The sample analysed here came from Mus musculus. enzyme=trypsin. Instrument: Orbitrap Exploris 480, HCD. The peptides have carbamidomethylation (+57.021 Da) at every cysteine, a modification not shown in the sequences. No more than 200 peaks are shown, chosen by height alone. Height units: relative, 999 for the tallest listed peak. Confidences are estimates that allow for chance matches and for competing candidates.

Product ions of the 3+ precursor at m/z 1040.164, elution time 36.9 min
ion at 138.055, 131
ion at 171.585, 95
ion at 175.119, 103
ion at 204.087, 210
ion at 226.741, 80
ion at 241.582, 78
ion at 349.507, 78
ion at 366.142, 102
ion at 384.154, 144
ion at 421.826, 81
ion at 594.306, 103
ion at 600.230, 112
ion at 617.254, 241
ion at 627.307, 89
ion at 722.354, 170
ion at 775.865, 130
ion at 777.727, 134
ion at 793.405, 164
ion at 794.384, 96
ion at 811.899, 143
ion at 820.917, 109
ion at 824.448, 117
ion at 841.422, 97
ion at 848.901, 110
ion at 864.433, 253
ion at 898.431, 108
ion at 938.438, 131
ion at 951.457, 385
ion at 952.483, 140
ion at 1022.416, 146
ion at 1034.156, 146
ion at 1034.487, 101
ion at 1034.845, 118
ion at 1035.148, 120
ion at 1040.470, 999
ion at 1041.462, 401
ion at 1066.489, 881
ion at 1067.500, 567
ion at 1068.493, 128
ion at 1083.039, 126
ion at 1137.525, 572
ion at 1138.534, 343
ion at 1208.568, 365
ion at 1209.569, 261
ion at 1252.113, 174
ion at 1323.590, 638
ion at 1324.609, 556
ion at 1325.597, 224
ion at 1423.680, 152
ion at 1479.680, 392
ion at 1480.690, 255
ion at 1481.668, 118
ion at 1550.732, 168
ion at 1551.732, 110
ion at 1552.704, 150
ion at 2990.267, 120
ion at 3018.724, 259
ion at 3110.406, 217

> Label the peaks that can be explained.
175.119 y1 | 384.154 b4-NH3 | 594.306 y4 | 600.230 b6-NH3 | 617.254 b6 | 722.354 y5 | 775.865 y15++ | 793.405 y6 | 811.899 b15-NH3++ | 848.901 b16++ | 864.433 y7 | 898.431 b17++ | 938.438 b9-NH3 | 951.457 y8 | 1034.156 parent-H2O+++ | 1034.487 parent-H2O+++ iso1 | 1066.489 y9 | 1067.500 y9 iso1 | 1137.525 y10 | 1138.534 y10 iso1 | 1208.568 y11 | 1209.569 y11 iso1 | 1323.590 y12 | 1423.680 y26++ | 1479.680 y14 | 1480.690 y14 iso1 | 1550.732 y15 | 1551.732 y15 iso1

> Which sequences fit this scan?
QSGQTDPLQKEEVQAGVDAAN(deam)SAAQQYQR (99%)

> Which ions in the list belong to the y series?
y1, y4, y5, y6, y7, y8, y9, y10, y11, y12, y14, y15 and y26.

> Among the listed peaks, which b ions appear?
b6, b16 and b17.

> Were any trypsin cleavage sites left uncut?
1 left uncut: after K10.